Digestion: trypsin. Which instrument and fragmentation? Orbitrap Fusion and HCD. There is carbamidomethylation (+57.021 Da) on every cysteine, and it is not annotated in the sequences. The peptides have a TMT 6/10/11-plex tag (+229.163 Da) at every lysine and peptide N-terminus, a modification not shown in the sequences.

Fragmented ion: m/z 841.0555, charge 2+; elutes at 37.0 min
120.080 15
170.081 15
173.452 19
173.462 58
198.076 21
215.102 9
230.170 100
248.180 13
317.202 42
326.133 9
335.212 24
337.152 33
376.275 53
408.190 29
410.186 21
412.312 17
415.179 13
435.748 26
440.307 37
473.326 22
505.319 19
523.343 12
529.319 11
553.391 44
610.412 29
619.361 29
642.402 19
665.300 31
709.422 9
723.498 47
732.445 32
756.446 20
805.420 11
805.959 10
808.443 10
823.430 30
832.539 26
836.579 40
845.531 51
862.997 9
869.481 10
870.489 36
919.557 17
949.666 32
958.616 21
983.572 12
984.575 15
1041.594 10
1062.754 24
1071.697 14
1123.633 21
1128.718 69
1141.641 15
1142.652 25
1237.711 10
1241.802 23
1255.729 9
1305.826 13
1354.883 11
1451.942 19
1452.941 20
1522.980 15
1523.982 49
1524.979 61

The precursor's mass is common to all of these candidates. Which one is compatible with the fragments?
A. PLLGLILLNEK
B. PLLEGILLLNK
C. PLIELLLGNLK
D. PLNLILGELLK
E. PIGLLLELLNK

Option A. b and y ion matches: 18 for A, 7 for B, 7 for C, 5 for D and 11 for E.

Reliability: high
Ions assigned: intact tag (230.170), y1 (376.275), a2 (412.312), b2 (440.307), y2 (505.319), b3 (553.391), b4 (610.412), y3 (619.361), b5 (723.498), y4 (732.445), p-NH3++ (832.539), b6 (836.579), y5 (845.531), b7 (949.666), y6 (958.616), b8 (1062.754), y7 (1071.697), y8 (1128.718), y9 (1241.802), b10 (1305.826), y10 (1354.883)